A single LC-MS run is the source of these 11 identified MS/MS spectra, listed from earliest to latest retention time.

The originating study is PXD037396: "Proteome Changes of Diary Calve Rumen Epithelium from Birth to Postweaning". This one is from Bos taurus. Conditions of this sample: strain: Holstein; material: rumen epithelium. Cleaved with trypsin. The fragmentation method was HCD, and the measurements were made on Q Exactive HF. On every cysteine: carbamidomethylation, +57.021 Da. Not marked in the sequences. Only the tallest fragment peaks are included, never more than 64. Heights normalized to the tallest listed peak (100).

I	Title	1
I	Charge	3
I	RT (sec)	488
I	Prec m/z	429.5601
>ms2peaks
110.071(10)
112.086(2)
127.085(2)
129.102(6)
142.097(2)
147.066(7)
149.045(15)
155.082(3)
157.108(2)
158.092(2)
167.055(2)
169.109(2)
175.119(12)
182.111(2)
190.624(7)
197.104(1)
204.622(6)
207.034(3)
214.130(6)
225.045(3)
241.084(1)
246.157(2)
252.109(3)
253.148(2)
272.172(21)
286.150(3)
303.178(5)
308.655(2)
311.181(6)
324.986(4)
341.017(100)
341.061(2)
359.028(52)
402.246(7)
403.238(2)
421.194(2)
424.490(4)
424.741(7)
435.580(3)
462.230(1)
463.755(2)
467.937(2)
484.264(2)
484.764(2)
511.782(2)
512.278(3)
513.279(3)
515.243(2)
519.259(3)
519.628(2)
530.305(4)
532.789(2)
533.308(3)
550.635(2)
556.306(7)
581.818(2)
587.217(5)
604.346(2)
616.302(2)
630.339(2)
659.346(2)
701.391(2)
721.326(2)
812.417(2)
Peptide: LKQEEEQVQR, very likely
Modified residues: none
Elemental formula: C53H91N17O20
What each peak is: imm. R-NH3 = 112.086, y1-H2O = 157.108, y1-NH3 = 158.092, y1 = 175.119, y2-NH3 = 286.150, y2 = 303.178, y3 = 402.246, y4-NH3 = 513.279, y4 = 530.305, y5 = 659.346

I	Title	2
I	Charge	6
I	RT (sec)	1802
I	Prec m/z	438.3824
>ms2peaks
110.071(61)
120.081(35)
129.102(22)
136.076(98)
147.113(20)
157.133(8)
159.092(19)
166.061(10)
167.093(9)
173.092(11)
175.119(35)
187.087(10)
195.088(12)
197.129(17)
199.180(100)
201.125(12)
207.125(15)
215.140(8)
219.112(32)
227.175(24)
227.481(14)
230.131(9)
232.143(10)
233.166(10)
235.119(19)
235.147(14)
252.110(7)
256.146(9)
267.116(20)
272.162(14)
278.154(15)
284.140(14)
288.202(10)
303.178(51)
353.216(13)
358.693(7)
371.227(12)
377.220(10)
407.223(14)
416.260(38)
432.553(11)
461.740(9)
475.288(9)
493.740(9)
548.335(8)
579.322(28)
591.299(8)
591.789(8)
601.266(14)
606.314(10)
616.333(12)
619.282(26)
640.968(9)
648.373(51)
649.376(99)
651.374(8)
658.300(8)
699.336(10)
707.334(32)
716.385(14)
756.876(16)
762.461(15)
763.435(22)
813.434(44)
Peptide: VYMGHGGKPWVSDFNHPHYLAGR, very likely
Modified residues: none
Elemental formula: C121H169N35O30S
What each peak is: imm. H = 110.071, imm. F = 120.081, imm. Y = 136.076, imm. W = 159.092, y1 = 175.119, y2 = 232.143, a2 = 235.147, GHG internal = 252.110, y3 = 303.178, y6++ = 358.693, y7++ = 407.223, y4 = 416.260, y5 = 579.322, y10++ = 606.314, y12++ = 707.334, y6 = 716.385, y13++ = 756.876, y7 = 813.434

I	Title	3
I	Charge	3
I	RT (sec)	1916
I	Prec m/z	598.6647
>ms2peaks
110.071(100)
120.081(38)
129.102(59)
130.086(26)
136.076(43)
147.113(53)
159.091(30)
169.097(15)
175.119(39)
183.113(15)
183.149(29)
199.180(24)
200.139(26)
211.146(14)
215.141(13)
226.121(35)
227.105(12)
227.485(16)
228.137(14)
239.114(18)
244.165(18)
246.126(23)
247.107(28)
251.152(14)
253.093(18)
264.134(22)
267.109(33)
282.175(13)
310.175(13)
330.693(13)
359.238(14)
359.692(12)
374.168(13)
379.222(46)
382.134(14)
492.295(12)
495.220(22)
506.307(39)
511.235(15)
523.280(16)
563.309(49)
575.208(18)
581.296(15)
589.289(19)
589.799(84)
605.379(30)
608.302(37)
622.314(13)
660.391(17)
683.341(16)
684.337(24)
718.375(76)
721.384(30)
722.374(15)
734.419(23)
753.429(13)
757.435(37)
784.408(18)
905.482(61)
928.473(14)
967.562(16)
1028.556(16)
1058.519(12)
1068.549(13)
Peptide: ILHDEILNKPMETLK, very likely
Modified residues: none
Elemental formula: C80H136N20O24S
What each peak is: imm. H = 110.071, y1-H2O = 129.102, y1-NH3 = 130.086, y1 = 147.113, a2 = 199.180, y6++ = 359.692, HDE internal = 382.134, LHDE internal = 495.220, b5 = 608.302, y6 = 718.375, b6 = 721.384, y13++ = 784.408

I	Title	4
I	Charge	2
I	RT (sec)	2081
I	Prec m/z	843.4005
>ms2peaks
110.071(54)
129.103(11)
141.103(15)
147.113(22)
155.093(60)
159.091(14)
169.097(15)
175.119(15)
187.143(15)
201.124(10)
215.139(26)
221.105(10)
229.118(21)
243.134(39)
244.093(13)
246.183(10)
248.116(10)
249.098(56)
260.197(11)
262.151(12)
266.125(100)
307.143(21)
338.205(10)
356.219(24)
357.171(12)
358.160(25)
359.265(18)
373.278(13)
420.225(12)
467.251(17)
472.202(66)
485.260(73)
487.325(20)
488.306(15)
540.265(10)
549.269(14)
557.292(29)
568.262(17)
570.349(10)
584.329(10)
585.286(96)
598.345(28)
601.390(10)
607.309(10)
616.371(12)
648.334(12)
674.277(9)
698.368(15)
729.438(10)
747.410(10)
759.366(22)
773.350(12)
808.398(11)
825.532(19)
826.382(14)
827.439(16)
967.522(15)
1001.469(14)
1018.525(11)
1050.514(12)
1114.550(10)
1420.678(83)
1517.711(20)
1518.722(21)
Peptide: HQPSWSSEVVELCK, near certain
Modified residues: only the fixed ones
Elemental formula: C73H112N20O24S
What each peak is: imm. H = 110.071, y1-H2O = 129.103, y1 = 147.113, imm. W = 159.091, b2-H2O = 248.116, b2-NH3 = 249.098, b2 = 266.125, y2 = 307.143, y3 = 420.225, y4 = 549.269, y5 = 648.334, PSWSSE internal = 674.277, y6 = 747.410, y9 = 1050.514, y12 = 1420.678

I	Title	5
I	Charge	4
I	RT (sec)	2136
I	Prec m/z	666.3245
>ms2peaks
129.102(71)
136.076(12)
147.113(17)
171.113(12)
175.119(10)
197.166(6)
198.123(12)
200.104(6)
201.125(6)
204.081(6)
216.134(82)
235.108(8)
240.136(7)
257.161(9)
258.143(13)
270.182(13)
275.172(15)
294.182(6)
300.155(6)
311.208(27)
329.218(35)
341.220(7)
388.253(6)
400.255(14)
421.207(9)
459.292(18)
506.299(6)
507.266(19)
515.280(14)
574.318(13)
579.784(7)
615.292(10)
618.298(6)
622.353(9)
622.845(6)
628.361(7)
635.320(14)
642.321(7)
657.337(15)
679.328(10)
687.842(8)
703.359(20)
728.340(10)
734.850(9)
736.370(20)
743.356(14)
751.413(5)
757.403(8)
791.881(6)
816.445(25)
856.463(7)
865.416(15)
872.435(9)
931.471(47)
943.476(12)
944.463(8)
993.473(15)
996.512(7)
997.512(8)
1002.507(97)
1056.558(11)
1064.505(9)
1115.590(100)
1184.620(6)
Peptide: RLQEDKEQMAQQLAQETQGFQR, very likely
Modified residues: none
Elemental formula: C110H180N36O39S
What each peak is: y1 = 175.119, y4 = 507.266, b9++ = 579.784, b10++ = 615.292, y5-NH3 = 618.298, y5 = 635.320, b5 = 642.321, b11++ = 679.328, b12-NH3++ = 734.850, y6 = 736.370, b12++ = 743.356, y7 = 865.416, y8 = 993.473, y9 = 1064.505
Likely co-fragmented peptide: SKLADLEDALQK, 2+, precursor 665.87. Ions: y1 = 147.113, b2 = 216.134, y2 = 275.172, b3 = 329.218, y3 = 388.253, b4 = 400.255, y4 = 459.292, b5 = 515.280, y5 = 574.318, b6 = 628.361, y6 = 703.359, b7 = 757.403, y7 = 816.445, b8 = 872.435, y8 = 931.471, b9 = 943.476, y9 = 1002.507, b10 = 1056.558, y10 = 1115.590, b11 = 1184.620

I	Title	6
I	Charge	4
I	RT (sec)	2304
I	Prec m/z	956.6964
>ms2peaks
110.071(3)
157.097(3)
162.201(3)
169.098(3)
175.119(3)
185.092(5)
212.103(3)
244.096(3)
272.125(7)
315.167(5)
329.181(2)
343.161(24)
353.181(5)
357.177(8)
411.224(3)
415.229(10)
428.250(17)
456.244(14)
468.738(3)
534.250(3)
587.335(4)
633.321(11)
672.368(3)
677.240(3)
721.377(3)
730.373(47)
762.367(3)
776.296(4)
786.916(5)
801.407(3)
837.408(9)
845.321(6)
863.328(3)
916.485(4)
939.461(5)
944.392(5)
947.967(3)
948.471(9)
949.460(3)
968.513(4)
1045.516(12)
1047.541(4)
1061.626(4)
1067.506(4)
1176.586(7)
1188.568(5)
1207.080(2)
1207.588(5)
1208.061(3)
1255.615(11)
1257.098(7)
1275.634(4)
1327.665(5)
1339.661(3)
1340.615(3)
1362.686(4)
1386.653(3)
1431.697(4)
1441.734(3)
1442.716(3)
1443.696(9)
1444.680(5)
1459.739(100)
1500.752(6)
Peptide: NPSSCMVSVPSPAPPEQHPIHMPASPSELEPNSTSK, very likely
Modified residues: only the fixed ones
Elemental formula: C162H255N45O56S3
What each peak is: imm. H = 110.071, b2 = 212.103, y6 = 633.321, b6 = 677.240, y7 = 762.367, b7 = 776.296, y23+++ = 837.408, b8-H2O = 845.321, b8 = 863.328, b9-H2O = 944.392, y11 = 1188.568, y22++ = 1207.080, y22++ iso1 = 1207.588, y23++ = 1255.615, y25++ = 1339.661, y27++ = 1431.697, y14 = 1443.696

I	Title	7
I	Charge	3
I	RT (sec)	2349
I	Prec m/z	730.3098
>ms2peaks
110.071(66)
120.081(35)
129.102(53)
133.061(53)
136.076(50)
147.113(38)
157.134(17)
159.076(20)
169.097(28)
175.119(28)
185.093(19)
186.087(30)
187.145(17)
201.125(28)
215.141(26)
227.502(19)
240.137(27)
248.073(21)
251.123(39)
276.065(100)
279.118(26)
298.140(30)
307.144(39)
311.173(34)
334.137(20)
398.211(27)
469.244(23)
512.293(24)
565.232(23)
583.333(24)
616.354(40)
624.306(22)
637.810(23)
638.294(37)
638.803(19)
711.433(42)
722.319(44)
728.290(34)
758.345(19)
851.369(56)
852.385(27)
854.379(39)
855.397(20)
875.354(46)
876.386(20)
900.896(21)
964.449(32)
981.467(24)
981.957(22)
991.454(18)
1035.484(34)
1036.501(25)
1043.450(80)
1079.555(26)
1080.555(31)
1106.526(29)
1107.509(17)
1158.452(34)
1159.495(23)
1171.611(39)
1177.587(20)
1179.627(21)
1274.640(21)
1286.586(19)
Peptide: DCLTSYYKDPAFYEECK, near certain
Modified residues: only the fixed ones
Elemental formula: C97H137N21O33S2
What each peak is: imm. F = 120.081, y1-H2O = 129.102, imm. Y = 136.076, y1 = 147.113, a2 = 248.073, b2 = 276.065, y2 = 307.144, y4 = 565.232, b12-H2O++ = 722.319, y5 = 728.290, y6 = 875.354, y14++ = 900.896, y8 = 1043.450, y10 = 1286.586

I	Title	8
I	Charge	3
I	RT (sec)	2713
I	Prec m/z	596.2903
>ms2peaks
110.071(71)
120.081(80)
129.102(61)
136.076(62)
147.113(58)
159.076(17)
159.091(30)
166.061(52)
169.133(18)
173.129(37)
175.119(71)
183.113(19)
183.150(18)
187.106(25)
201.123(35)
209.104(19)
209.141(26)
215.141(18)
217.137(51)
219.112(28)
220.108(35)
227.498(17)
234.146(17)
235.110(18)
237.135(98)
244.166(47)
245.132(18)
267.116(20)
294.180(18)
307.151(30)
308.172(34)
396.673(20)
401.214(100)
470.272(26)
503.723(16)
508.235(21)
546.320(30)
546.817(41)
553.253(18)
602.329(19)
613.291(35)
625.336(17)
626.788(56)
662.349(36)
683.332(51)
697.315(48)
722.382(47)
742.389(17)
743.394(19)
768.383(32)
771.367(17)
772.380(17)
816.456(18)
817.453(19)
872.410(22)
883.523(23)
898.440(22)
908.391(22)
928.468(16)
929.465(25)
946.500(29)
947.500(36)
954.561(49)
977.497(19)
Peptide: LPCIHFFTGTPDPER, very likely
Modified residues: only the fixed ones
Elemental formula: C81H119N21O23S
What each peak is: imm. H = 110.071, imm. F = 120.081, y1 = 175.119, a2 = 183.150, y5++ = 307.151, y3 = 401.214, PCIH internal = 508.235, y5 = 613.291, y6-NH3 = 697.315, b6 = 768.383, y7 = 771.367, y8 = 872.410

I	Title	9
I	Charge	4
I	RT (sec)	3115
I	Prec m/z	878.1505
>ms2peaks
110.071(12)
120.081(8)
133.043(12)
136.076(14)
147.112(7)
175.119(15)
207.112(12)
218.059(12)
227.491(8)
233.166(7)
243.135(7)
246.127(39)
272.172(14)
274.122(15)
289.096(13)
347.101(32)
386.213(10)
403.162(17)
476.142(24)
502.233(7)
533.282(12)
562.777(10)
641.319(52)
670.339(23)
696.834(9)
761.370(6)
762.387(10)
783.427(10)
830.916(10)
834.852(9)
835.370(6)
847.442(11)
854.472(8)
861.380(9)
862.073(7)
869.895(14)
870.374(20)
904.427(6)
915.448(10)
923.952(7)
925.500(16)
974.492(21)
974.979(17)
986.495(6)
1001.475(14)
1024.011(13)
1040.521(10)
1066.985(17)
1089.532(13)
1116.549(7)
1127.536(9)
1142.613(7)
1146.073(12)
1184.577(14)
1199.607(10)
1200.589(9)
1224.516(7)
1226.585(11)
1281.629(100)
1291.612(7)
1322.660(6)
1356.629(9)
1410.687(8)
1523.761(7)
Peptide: YSCQFIEMCLMVTADHGPAVSGAHNTIICAR, very likely
Modified residues: only the fixed ones
Elemental formula: C148H233N43O46S5
What each peak is: imm. H = 110.071, imm. F = 120.081, imm. C(cam) = 133.043, imm. Y = 136.076, y1 = 175.119, y12-NH3++ = 641.319, y15++ = 762.387, y16++ = 830.916, y7 = 847.442, y25+++ = 904.427, y18-NH3++ = 915.448, y18++ = 923.952, y19++ = 974.492, y20++ = 1024.011, y21++ = 1089.532, y22++ = 1146.073, y11 = 1199.607, y12-NH3 = 1281.629, y24++ = 1291.612, y15 = 1523.761

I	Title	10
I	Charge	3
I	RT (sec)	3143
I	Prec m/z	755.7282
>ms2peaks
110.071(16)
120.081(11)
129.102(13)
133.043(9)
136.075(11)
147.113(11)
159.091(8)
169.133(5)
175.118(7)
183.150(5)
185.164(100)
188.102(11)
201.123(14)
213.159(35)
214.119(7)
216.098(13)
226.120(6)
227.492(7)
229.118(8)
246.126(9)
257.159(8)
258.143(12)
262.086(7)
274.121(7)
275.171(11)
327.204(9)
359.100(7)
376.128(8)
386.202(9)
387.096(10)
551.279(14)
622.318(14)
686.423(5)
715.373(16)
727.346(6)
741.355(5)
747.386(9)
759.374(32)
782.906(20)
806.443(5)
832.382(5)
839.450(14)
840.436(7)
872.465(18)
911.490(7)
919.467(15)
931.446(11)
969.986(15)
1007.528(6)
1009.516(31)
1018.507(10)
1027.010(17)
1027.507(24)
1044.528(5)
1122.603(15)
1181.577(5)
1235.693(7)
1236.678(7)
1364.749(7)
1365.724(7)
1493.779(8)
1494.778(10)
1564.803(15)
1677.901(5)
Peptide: LVNTCLAEELLHIHAFEQK, near certain
Modified residues: only the fixed ones
Elemental formula: C101H161N27O30S
What each peak is: imm. H = 110.071, imm. F = 120.081, y1-H2O = 129.102, imm. C(cam) = 133.043, y1 = 147.113, a2 = 185.164, NT-CO internal = 188.102, b2 = 213.159, VN internal = 214.119, NT internal = 216.098, CL-CO internal = 246.126, y2-H2O = 257.159, y2-NH3 = 258.143, TC internal = 262.086, CL internal = 274.121, y2 = 275.171, b3 = 327.204, NTC internal = 376.128, y3-H2O = 386.202, y4 = 551.279, y5 = 622.318, y6-H2O = 741.355, y12++ = 747.386, y6 = 759.374, y13++ = 782.906, y14++ = 839.450, y7 = 872.465, y15++ = 919.467, y16++ = 969.986, y8 = 1009.516, y17-NH3++ = 1018.507, y17++ = 1027.010, y17++ iso1 = 1027.507, y9 = 1122.603, y10 = 1235.693, y11 = 1364.749, y12 = 1493.779, y12 iso1 = 1494.778, y13 = 1564.803, y14 = 1677.901

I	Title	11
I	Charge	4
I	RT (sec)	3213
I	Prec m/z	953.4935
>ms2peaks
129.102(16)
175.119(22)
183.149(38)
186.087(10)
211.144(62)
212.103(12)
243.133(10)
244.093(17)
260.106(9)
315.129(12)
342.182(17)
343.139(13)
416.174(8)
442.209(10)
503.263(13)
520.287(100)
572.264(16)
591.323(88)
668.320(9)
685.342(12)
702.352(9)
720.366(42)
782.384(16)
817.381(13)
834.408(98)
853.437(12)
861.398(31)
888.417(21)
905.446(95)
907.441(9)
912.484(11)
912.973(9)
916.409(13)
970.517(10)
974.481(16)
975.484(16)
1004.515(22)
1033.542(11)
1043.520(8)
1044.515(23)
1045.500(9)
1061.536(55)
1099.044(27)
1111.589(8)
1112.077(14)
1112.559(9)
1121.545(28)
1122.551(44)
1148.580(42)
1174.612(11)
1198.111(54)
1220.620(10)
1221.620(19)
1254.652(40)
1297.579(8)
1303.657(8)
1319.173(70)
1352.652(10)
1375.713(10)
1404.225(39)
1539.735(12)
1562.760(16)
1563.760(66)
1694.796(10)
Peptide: ATNEGVLSVVKPLDYEESHQVVLEIGVANEAPFTR, near certain
Modified residues: none
Elemental formula: C169H268N44O56
What each peak is: y1 = 175.119, PL-CO internal = 183.149, AN internal = 186.087, PL internal = 211.144, LE internal = 243.133, NE internal = 244.093, ANE internal = 315.129, b4 = 416.174, y4-NH3 = 503.263, y4 = 520.287, b6 = 572.264, y5 = 591.323, b7-NH3 = 668.320, y6-H2O = 702.352, y6 = 720.366, y7-NH3 = 817.381, y7 = 834.408, b9-H2O = 853.437, y8-NH3 = 888.417, y8 = 905.446, b10 = 970.517, y9 = 1004.515, y10-H2O = 1043.520, y10-NH3 = 1044.515, y10 = 1061.536, b20++ = 1099.044, b21++ = 1148.580, y11 = 1174.612, b22++ = 1198.111, b23++ = 1254.652, y12 = 1303.657, b24++ = 1319.173, b25++ = 1375.713, b26++ = 1404.225